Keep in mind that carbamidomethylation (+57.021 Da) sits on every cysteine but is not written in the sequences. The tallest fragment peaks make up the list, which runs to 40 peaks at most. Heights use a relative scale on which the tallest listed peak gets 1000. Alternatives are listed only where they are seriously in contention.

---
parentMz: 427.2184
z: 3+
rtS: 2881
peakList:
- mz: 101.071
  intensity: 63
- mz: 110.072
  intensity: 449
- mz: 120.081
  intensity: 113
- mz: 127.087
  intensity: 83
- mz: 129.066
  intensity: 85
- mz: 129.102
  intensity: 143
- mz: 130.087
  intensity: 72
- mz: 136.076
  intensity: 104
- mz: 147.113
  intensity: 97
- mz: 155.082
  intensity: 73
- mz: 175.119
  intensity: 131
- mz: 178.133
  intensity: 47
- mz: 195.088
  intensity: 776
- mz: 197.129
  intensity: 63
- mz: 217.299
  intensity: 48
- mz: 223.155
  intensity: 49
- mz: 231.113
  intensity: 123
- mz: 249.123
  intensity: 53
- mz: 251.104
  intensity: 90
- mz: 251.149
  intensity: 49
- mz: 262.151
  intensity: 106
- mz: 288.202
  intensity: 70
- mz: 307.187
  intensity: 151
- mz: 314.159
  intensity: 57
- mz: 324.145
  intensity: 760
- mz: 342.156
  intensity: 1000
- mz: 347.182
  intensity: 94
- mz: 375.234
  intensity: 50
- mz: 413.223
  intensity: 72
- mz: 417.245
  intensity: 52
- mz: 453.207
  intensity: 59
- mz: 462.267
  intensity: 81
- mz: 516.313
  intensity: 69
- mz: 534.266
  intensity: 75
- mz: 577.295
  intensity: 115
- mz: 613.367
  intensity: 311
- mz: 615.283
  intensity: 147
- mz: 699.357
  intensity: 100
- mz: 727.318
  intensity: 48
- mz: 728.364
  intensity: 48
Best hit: HLDSVLSDHTR
Assignment confidence: firm
PTMs: none; Monoisotopic mass: 1278.6317 Da; Mass error: +1.3 ppm; Intensity explained: 17%; Cleavages seen: 6 of 10; Protein: WASH complex subunit 4 (WASHC4, Q2M389); Residues: 972-982; Taxon: Homo sapiens; Precursor neutral mass: 1278.633 Da; Order taken from the database: H1-L2, D3-S4, S7-D8, H9-T10
Ion assignments: 110.072 is imm. H; 175.119 is y1; 223.155 is a2; 251.149 is b2; 413.223 is y3; 453.207 is b4; 534.266 is b5-H2O; 615.283 is y5; 728.364 is y6

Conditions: The sample was taken from Homo sapiens. Protein cleavage by trypsin. Acquisition details: instrument Q Exactive HF, fragmentation HCD.